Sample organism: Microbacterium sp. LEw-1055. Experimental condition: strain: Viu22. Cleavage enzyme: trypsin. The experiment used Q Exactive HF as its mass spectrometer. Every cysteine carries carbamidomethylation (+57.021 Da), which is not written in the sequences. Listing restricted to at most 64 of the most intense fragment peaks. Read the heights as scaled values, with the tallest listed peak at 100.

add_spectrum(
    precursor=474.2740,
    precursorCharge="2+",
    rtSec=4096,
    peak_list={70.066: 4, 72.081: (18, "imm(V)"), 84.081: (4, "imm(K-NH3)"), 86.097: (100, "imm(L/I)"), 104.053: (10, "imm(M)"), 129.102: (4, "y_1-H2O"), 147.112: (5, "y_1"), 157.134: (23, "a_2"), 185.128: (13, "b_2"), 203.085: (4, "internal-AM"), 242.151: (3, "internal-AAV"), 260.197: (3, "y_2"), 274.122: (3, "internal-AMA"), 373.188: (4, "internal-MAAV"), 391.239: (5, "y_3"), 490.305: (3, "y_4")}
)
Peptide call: IAMAAVMLK
Estimated probability: 99%
PTMs: none
Intensity explained: 98%
Observed mass: 946.533 Da